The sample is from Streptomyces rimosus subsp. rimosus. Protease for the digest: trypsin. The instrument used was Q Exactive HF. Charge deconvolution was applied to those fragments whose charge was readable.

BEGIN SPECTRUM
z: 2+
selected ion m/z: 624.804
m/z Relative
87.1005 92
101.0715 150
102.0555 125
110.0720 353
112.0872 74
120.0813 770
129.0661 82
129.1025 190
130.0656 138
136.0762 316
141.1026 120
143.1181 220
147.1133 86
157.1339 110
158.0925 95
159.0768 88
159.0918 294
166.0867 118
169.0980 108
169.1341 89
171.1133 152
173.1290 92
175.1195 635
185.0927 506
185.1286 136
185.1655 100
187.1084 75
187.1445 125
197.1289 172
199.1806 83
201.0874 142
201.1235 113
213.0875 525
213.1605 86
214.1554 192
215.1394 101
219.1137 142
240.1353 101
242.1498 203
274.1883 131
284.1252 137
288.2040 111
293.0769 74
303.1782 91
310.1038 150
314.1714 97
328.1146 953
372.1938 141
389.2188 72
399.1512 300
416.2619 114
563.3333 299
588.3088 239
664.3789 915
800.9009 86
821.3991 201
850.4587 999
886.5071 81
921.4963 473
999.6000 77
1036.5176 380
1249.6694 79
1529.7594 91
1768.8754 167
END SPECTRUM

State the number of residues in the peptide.
Length: 10 residues.

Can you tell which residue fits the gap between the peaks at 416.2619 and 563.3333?
The interval measures 147.0714 and matches phenylalanine (F), residue mass 147.0684.

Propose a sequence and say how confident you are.
1. DPDAWTFLQR (99%)

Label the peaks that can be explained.
101.0715 imm Q | 112.0872 imm R-17 | 120.0813 imm F | 158.0925 y(1)-17 | 159.0918 imm W | 175.1195 y(1) | 185.0927 a(2) | 213.0875 b(2) | 214.1554 internal LQ-28 | 242.1498 internal LQ | 284.1252 internal PDA | 303.1782 y(2) | 310.1038 b(3)-18 | 328.1146 b(3) | 389.2188 internal FLQ | 399.1512 b(4) | 416.2619 y(3) | 563.3333 y(4) | 664.3789 y(5) | 850.4587 y(6) | 921.4963 y(7) | 1036.5176 y(8)

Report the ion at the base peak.
mz=850.4587; ion=y(6); description=the last 6 residues (WTFLQR), charge 1+

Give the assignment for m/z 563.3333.
m/z 563.3333 is due to y(4), that is, the last 4 residues (FLQR), charge 1+.

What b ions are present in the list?
b2, b3 and b4.